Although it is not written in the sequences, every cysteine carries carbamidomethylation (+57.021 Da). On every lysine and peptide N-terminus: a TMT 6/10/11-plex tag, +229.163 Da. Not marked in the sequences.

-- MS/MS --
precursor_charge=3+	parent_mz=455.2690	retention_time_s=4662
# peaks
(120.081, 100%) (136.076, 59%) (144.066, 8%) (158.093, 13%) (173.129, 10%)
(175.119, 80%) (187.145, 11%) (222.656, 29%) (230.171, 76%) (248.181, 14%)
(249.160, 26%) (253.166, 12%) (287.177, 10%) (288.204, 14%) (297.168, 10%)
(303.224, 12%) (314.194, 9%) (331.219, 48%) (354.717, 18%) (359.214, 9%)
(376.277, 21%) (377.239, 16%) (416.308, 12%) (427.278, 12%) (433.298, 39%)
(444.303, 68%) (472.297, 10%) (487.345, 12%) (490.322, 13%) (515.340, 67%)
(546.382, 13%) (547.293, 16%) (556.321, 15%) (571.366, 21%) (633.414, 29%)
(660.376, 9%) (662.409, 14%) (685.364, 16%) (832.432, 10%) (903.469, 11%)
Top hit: TLAFEELRR
Confidence: confident
Mods: only the fixed ones; Elemental formula: C58[13C]4H103N16[15N]O17; Calculated monoisotopic mass: 1362.7822 Da; Matched intensity: 62%; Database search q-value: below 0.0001; Protein match: Eukaryotic translation initiation factor 4 gamma 1 (Eif4g1, Q6NZJ6); Protein's organism: Mus musculus; Precursor neutral mass: 1362.785 Da
Assignments: imm F (120.081), y1 (175.119), intact tag (230.171), b2 (444.303), b3 (515.340), b1 (331.219), y3²⁺ (222.656), y5-NH3 (685.364), y4-NH3 (556.321), b4 (662.409), y1-NH3 (158.093), y3-NH3 (427.278), a2 (416.308), a3 (487.345), a1 (303.224), y7-NH3 (903.469), y4²⁺ (287.177), y6-NH3 (832.432), y2-NH3 (314.194)

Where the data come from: Source species: Mus musculus. Sample details: material: spinal cord, Triton X-100 insoluble fraction; extract: 0.5% Triton X-100 insoluble fraction. Digested with trypsin. The spectra were recorded on Orbitrap Fusion Lumos.